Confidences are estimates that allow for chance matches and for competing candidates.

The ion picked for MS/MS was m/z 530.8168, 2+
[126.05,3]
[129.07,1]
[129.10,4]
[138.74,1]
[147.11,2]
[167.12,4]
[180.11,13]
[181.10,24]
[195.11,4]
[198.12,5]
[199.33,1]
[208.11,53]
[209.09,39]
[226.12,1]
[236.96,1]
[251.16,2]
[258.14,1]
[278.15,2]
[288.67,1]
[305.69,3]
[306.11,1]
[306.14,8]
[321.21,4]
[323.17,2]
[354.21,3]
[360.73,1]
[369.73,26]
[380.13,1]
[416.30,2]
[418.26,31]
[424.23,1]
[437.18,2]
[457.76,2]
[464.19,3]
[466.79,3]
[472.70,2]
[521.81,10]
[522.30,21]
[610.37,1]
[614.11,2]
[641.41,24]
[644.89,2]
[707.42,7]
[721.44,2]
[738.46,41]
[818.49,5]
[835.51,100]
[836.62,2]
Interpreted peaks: 147.11 = y1, 416.30 = y3, 641.41 = y5, 321.21 = y5++, 738.46 = y6, 369.73 = y6++, 835.51 = y7, 418.26 = y7++, 466.79 = y8++, 226.12 = b2, 323.17 = b3, 457.76 = b8++, 129.10 = y1-H2O, 721.44 = y6-NH3, 818.49 = y7-NH3, 208.11 = b2-H2O, 209.09 = b2-NH3, 306.14 = b3-NH3, 198.12 = a2, 521.81 = parent-H2O++, 522.30 = parent-NH3++, 167.12 = PP-CO internal, 195.11 = PP internal
Sequence: QPPPPQRIK
Reliability: confident, 99%
Could also be: -
Modifications: none | Elemental formula: C48H81N15O12 | Monoisotopic mass: 1059.6189 Da | Mass error: +0.1 ppm | Share of listed intensity explained: 82% | Bond coverage: 6 of 8 | From protein: Paired amphipathic helix protein Sin3b (LOC113504319, A0A7E5WQC9) | Residues: 85-93 | Taxon: Trichoplusia ni | Precursor neutral mass: 1059.619 Da

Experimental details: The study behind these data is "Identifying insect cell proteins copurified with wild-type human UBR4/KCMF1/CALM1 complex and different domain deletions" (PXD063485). Organism: Trichoplusia ni. Recorded for this sample: strain: High Five cells; material: purified recombinant human UBR4/KCMF1/CALM1 complex with copurified insect proteins; extract: HisTrap affinity and size-exclusion purification. The proteins had been digested by trypsin. These are HCD spectra acquired on Orbitrap Exploris 480.